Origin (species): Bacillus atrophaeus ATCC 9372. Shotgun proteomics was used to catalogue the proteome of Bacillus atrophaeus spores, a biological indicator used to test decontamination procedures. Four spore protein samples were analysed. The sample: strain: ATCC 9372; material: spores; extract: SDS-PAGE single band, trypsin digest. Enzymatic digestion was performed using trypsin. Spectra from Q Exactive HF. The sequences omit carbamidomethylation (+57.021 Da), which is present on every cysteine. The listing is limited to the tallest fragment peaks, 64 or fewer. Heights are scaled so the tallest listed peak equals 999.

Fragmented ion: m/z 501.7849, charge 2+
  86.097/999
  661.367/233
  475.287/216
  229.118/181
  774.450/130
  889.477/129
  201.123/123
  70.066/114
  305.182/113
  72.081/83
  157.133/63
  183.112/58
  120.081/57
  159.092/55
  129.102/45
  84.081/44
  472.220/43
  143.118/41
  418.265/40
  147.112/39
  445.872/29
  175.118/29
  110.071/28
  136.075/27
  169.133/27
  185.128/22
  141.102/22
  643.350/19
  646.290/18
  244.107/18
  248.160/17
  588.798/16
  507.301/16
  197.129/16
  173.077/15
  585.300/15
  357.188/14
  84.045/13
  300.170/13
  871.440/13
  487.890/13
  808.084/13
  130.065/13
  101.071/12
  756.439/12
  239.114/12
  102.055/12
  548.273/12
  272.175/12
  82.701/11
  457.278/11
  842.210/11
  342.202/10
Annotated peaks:
147.11	y1 +K
248.16	y2 +T
305.18	y3 +G
418.27	y4 +I
475.29	y5 +G
661.37	y6 +W
774.45	y7 +I
889.48	y8 +D
229.12	b2 +ID
342.20	b3 +I
585.30	b5 +WG
129.10	y1-H2O
457.28	y5-H2O
643.35	y6-H2O
756.44	y7-H2O
201.12	a2
244.11	int WG
272.18	int IW-CO
300.17	int IW
472.22	int DIWG
84.08	Imm-K-NH3
86.10	Imm-L/I
159.09	Imm-W
First choice: IDIWGIGTK (0.99)
PTMs: none
Molecular formula: C47H75N11O13
Calculated monoisotopic mass: 1001.5546 Da
Error: +0.7 ppm
Bond coverage: 8 of 8
Protein's organism: Bacillus atrophaeus
Neutral mass: 1001.555 Da